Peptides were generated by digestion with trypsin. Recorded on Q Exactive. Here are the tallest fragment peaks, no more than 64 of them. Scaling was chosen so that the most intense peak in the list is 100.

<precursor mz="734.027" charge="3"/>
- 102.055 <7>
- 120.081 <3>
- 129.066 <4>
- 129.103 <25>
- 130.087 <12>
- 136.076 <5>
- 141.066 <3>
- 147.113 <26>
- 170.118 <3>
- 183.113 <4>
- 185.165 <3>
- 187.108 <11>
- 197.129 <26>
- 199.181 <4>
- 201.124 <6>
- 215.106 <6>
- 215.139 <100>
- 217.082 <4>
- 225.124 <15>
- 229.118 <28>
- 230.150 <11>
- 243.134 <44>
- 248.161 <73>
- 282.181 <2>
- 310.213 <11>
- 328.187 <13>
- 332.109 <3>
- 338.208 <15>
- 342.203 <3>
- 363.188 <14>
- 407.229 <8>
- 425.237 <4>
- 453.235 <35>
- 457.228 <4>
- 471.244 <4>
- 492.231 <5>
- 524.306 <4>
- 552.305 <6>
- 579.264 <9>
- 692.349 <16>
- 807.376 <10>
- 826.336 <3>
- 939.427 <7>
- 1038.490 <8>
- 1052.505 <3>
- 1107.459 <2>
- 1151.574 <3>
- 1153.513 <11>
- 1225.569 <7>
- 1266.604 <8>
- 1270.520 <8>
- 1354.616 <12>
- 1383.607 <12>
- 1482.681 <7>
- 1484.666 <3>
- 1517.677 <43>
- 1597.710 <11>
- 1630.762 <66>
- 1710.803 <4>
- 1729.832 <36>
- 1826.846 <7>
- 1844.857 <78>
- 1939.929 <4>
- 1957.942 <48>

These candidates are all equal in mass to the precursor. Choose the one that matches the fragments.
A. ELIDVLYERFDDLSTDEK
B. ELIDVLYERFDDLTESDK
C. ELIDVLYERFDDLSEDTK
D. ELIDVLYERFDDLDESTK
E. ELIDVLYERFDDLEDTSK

Option: C; peptide: ELIDVLYERFDDLSEDTK.

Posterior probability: 99%
Peaks accounted for: a1+ = 102.06, immonium F = 120.08, y1-H2O+ = 129.10, y1-NH3+ = 130.09, immonium Y = 136.08, y1+ = 147.11, internal LS-H2O = 183.11, internal LS = 201.12, a2+ = 215.14, internal SE = 217.08, b2-H2O+ = 225.12, internal ID = 229.12, y2-H2O+ = 230.15, b2+ = 243.13, y2+ = 248.16, internal IDV = 328.19, internal SED = 332.11, b3-H2O+ = 338.21, internal LID = 342.20, y3+ = 363.19, b4-H2O+ = 453.24, b4+ = 471.24, y4+ = 492.23, b5-H2O+ = 552.31, y5+ = 579.26, y6+ = 692.35, y7+ = 807.38, y10+ = 1225.57, y11+ = 1354.62, y12+ = 1517.68, y13+ = 1630.76, y14+ = 1729.83, y15-H2O+ = 1826.85, y15+ = 1844.86, y16-H2O+ = 1939.93, y16+ = 1957.94